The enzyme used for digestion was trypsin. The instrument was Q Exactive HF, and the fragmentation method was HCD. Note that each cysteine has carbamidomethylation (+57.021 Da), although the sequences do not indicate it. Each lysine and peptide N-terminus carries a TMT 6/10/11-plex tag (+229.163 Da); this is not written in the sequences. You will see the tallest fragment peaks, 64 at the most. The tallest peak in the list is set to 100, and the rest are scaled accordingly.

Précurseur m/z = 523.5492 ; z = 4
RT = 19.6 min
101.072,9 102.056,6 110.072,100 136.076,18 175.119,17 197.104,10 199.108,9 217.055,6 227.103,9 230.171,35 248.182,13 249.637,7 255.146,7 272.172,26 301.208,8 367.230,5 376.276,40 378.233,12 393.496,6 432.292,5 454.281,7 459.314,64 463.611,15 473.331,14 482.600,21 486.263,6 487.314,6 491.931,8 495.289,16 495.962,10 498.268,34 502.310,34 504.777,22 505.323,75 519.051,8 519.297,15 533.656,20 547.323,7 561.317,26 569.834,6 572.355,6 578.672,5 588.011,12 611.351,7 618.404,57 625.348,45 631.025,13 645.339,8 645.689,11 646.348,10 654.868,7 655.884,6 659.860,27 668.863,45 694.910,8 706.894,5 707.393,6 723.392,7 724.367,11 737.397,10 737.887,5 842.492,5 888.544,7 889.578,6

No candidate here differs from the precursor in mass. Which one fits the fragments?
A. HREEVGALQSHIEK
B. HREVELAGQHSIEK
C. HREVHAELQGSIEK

The answer is A. Matched ions (b and y): 13 for A, 9 for B and 7 for C.

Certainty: 99%
Peak assignments: 110.072 imm(H), 505.323 y2, 618.404 y3, 625.348 b9(2+), 668.863 b10(2+), 376.276 y1, 230.171 tag ion, 659.860 b10-H2O(2+), 561.317 b8(2+), 504.777 b7(2+), 519.297 precursor-NH3(4+), 378.233 y4(2+), 737.397 b11(2+), 101.072 imm(Q), 491.931 b11(3+), 519.051 precursor-H2O(4+), 487.314 y2-H2O, 102.056 imm(E), 655.884 y10(2+), 367.230 b1, 842.492 y5